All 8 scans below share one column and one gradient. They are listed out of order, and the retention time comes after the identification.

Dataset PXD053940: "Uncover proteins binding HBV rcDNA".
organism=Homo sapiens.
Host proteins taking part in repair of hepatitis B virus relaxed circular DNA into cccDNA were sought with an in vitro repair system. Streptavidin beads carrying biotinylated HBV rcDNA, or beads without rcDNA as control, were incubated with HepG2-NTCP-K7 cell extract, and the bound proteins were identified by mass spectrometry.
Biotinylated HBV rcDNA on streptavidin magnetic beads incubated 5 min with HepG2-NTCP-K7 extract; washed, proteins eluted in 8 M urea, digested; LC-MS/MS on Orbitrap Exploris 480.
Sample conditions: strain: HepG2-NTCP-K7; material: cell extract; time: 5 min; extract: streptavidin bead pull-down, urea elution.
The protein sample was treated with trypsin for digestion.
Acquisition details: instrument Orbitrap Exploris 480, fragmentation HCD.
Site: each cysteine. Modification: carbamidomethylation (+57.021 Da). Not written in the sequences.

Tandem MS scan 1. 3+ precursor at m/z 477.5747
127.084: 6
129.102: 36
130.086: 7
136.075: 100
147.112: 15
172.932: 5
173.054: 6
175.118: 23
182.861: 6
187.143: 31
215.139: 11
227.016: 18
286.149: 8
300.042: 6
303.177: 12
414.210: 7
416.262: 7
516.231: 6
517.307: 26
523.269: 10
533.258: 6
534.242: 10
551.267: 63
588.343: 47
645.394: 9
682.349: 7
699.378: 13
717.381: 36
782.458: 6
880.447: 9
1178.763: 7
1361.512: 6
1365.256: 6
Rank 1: QREHYEATIQR
P(correct): 99%
Assigned peaks:
ion	m/z
imm. Y	136.075
y1	175.118
int. TI-CO	187.143
int. TI	215.139
y2-NH3	286.149
y2	303.177
b3	414.210
y3	416.262
y4	517.307
a4	523.269
b4-H2O	533.258
b4-NH3	534.242
b4	551.267
y5	588.343
y6-H2O	699.378
y6	717.381
y7	880.447
RT: 10.9 min

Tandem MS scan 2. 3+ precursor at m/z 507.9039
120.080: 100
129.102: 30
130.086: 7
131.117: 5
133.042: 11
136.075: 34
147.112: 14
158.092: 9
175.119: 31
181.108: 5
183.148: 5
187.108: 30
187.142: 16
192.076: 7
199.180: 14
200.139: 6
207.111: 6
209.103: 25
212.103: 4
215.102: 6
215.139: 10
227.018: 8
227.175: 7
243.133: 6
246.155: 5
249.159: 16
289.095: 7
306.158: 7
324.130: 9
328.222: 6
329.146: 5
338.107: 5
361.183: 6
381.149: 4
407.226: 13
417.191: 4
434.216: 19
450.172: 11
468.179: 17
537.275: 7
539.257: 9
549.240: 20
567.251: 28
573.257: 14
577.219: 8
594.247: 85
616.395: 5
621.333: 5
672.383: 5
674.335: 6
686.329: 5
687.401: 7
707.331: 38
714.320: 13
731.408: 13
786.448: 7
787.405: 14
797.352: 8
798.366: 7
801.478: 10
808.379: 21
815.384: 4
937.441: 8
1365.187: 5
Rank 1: AHDGSVFTLCQMR
P(correct): 99%
Assigned peaks:
ion	m/z
imm. F	120.080
imm. C(cam)	133.042
y1-NH3	158.092
y1	175.119
a2	181.108
int. SV	187.108
int. TL-CO	187.142
b2	209.103
int. TL	215.139
int. CQ	289.095
y2	306.158
b3	324.130
b4	381.149
y3-NH3	417.191
y3	434.216
b5-H2O	450.172
b5	468.179
a6	539.257
b6-H2O	549.240
b6	567.251
y4-NH3	577.219
y4	594.247
y5	707.331
b7	714.320
b8-H2O	797.352
y6	808.379
y7-H2O	937.441
RT: 38.3 min

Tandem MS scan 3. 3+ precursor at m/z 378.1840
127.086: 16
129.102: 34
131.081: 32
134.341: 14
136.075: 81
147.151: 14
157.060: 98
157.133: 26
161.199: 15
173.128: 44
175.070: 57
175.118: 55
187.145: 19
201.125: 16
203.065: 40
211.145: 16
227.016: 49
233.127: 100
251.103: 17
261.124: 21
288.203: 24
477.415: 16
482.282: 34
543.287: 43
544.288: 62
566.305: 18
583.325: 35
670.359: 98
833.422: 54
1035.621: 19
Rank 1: SDPYSTGHLR
P(correct): 99%
Assigned peaks:
ion	m/z
imm. Y	136.075
a2	175.070
y1	175.118
b2	203.065
int. PY-CO	233.127
int. YS	251.103
int. PY	261.124
y2	288.203
y4	482.282
y5-NH3	566.305
y5	583.325
y6	670.359
y7	833.422
RT: 15.6 min

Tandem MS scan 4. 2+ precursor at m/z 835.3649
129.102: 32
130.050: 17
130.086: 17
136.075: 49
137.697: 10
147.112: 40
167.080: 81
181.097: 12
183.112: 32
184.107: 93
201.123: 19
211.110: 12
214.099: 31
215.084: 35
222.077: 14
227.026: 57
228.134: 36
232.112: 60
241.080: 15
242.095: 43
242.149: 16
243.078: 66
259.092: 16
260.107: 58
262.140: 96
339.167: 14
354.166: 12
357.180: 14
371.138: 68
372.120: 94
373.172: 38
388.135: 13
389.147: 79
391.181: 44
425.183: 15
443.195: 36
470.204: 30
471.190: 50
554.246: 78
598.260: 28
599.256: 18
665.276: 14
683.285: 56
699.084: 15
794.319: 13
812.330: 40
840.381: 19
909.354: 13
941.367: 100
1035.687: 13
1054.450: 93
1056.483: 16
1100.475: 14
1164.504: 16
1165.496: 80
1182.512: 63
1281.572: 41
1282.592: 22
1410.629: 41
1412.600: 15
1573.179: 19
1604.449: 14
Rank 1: QMEVQLEEEYEDK
P(correct): 99%
Assigned peaks:
ion	m/z
y1-H2O	129.102
y1-NH3	130.086
imm. Y	136.075
y1	147.112
int. VQ	228.134
a2	232.112
int. EE-H2O	241.080
b2-H2O	242.095
int. QL	242.149
b2-NH3	243.078
int. EE	259.092
b2	260.107
y2	262.140
b3-H2O	371.138
b3-NH3	372.120
y3-H2O	373.172
int. EEE	388.135
b3	389.147
y3	391.181
b4-H2O	470.204
y7 2+	471.190
y4	554.246
b5-H2O	598.260
b5-NH3	599.256
y5-H2O	665.276
y5	683.285
y6-H2O	794.319
y6	812.330
b7-H2O	840.381
y7	941.367
y8	1054.450
y9-H2O	1164.504
y9-NH3	1165.496
y9	1182.512
y10	1281.572
y11	1410.629
RT: 43.2 min

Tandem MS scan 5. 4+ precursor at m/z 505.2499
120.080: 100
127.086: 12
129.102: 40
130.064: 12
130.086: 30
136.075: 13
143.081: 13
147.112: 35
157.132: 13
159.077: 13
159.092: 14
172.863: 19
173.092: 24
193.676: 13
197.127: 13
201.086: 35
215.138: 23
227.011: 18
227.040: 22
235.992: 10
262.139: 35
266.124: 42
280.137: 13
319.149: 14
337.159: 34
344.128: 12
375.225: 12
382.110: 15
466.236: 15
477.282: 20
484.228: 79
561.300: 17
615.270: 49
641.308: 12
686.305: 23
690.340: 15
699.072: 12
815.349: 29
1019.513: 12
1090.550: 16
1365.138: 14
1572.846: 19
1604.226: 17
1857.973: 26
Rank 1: HQAFMAELASNKEWLDK
P(correct): 99%
Assigned peaks:
ion	m/z
imm. F	120.080
y1-H2O	129.102
y1-NH3	130.086
y1	147.112
int. AS	159.077
imm. W	159.092
int. AE-CO	173.092
int. AE	201.086
y2	262.139
b2	266.124
b3-H2O	319.149
b3	337.159
y3	375.225
b4	484.228
y4	561.300
b5	615.270
b6	686.305
y5	690.340
b7	815.349
y8	1019.513
y9	1090.550
RT: 48.1 min

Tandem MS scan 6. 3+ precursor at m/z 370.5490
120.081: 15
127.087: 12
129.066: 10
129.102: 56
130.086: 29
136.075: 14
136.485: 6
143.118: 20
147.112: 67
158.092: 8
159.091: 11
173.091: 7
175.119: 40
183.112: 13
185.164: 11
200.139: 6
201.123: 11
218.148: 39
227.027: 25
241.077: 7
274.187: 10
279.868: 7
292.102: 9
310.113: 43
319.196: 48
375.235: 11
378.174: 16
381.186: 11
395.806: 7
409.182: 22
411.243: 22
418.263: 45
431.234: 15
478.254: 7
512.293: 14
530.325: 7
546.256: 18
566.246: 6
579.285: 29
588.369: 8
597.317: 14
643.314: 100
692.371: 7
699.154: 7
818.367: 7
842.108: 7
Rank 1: GDHVIGIVTAK
P(correct): 99%
Assigned peaks:
ion	m/z
y1-H2O	129.102
y1-NH3	130.086
y1	147.112
y2-H2O	200.139
y2-NH3	201.123
y2	218.148
b3-H2O	292.102
b3	310.113
y3	319.196
a4	381.186
b4	409.182
y4	418.263
b6	579.285
y6	588.369
b7	692.371
RT: 21.4 min

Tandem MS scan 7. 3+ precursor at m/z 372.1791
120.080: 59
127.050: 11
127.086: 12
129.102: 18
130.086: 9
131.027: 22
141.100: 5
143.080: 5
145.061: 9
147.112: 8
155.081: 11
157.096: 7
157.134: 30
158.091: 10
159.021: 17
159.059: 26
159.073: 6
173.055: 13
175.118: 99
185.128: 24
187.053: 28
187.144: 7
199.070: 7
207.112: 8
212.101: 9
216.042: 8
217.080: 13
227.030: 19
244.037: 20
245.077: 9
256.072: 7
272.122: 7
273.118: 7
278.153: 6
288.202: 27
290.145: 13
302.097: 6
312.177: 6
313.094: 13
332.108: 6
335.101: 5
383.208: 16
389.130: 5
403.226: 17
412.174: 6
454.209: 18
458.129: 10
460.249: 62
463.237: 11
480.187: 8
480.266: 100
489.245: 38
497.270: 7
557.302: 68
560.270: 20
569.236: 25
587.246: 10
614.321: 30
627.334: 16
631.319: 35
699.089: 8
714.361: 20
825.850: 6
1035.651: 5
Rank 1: VGDESFPAHR
P(correct): 99%
Assigned peaks:
ion	m/z
imm. F	120.080
a2	129.102
b2	157.096
y1-NH3	158.091
y1	175.118
b3	272.122
int. GDE	302.097
y2	312.177
int. DES	332.108
y3	383.208
int. GDES	389.130
y4-NH3	463.237
y4	480.266
y5	627.334
y6	714.361
RT: 16.2 min

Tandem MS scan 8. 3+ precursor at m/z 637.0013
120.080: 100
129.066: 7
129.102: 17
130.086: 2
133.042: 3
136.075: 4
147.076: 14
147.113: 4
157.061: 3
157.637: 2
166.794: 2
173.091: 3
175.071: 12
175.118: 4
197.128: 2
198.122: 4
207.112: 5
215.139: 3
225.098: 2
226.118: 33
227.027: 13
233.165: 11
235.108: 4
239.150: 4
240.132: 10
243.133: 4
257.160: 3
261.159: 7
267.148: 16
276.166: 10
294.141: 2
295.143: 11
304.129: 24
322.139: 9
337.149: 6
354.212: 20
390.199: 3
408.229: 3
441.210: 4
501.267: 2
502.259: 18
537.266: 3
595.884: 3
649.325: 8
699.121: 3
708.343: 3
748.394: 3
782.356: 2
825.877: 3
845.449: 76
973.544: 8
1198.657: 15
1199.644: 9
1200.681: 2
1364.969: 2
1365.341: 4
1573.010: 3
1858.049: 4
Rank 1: SSFFIEPQKPVFPETR
P(correct): 99%
Assigned peaks:
ion	m/z
imm. F	120.080
a2	147.076
b2-H2O	157.061
b2	175.071
y1	175.118
int. PV	197.128
int. PQ-CO	198.122
int. SF-CO	207.112
int. IE-CO	215.139
int. PQ	226.118
int. FI-CO	233.165
int. SF	235.108
int. IE	243.133
int. QK	257.160
int. FI	261.159
int. FF-CO	267.148
y2	276.166
a3	294.141
int. FF	295.143
b3-H2O	304.129
b3	322.139
int. PQK	354.212
int. FIE	390.199
int. FFI	408.229
y4	502.259
int. FFIE	537.266
y5	649.325
y6	748.394
y7	845.449
y8	973.544
y10	1198.657
RT: 51.4 min